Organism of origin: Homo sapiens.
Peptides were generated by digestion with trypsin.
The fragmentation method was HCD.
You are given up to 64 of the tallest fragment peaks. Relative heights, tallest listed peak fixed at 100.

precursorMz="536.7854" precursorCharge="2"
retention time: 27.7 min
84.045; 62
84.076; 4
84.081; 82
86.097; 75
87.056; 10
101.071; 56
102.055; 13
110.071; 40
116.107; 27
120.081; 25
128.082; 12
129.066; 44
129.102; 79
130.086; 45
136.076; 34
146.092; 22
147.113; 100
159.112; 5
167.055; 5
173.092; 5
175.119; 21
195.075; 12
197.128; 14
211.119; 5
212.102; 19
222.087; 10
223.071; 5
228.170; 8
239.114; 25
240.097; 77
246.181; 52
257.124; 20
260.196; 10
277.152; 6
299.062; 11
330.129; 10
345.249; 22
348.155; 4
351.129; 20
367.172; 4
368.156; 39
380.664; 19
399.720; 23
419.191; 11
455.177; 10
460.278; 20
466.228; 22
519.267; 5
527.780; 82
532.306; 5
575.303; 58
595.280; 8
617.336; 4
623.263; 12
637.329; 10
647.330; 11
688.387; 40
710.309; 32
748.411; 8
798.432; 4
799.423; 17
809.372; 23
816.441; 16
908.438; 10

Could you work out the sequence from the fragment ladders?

Precursor at m/z 536.7854 and 2+, hence neutral mass 1071.556 Da.

The y ions, taken from the C-terminus, build up from water plus a proton (19.018):
y1 147.113: +128.095 = K
y2 246.181: +99.068 = V
y3 345.249: +99.068 = V
y4 460.278: +115.029 = D
y5 575.303: +115.025 = maybe D
y6 688.387: +113.084 = L/I
y7 816.441: +128.054 = Q
From the last y ion to the whole peptide (MH+): 256.12 = maybe Q + Q

Combined: <256.12>QL<115.025>DVVK. These steps give only the mass of each gap. Each L may be isoleucine.

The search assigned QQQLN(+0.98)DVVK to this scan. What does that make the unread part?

The gap of 256.12 is QQ, calculated 256.117.
The gap of 115.025 is N(+0.98), calculated 115.027.
Peptide mass: 1071.556 Da (calculated).

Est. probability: 99%
Matched peaks: {"84.045": "Imm-Q-NH3", "84.081": "Imm-K-NH3", "86.097": "Imm-L/I", "101.071": "a1+", "129.102": "y1-H2O+", "130.086": "y1-NH3+", "147.113": "y1+", "228.170": "y2-H2O+", "239.114": "b2-H2O+", "240.097": "b2-NH3+", "246.181": "y2+", "257.124": "b2+", "330.129": "N(+0.98)DV internal", "345.249": "y3+", "367.172": "b3-H2O+", "368.156": "b3-NH3+", "399.720": "y7-H2O++", "460.278": "y4+", "527.780": "precursor-H2O++", "575.303": "y5+", "595.280": "b5-H2O+", "688.387": "y6+", "710.309": "b6-H2O+", "798.432": "y7-H2O+", "799.423": "y7-NH3+", "809.372": "b7-H2O+", "816.441": "y7+", "908.438": "b8-H2O+"}